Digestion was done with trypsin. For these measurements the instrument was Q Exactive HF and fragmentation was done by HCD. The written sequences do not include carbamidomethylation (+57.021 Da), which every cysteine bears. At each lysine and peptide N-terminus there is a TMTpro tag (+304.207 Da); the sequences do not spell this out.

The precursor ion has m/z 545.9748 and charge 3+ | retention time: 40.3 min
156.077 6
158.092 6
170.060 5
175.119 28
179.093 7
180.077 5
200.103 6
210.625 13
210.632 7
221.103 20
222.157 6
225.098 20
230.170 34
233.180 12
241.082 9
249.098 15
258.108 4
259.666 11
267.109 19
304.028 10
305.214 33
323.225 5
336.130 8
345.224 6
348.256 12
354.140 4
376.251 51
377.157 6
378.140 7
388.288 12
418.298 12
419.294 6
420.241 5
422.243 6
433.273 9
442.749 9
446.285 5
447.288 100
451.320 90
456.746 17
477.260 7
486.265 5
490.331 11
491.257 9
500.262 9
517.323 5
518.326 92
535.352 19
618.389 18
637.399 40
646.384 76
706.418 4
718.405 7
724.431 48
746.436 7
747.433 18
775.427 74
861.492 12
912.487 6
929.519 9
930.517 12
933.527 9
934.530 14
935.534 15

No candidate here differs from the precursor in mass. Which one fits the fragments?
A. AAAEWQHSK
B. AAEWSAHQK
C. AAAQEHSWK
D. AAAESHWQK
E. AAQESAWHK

C. Matched b and y ions per candidate: 4 for A, 3 for B, 12 for C, 4 for D and 3 for E.

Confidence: confident
What each peak is: b2 447.288 | b3 518.326 | y1 451.320 | b4 646.384 | b5 775.427 | b1 376.251 | y3 724.431 | y2 637.399 | whole tag 305.214 | int HS 225.098 | int EH 267.109 | a5 747.433 | a4 618.389 | b6^2 456.746 | int EH-H2O 249.098 | a1 348.256 | y4 861.492 | a3 490.331 | b7^2 500.262 | b7-H2O^2 491.257 | int EHS-H2O 336.130 | int AQ 200.103 | y4-H2O^2 422.243 | a2 419.294 | b6 912.487 | int QE 258.108 | int EHS 354.140 | y3-H2O 706.418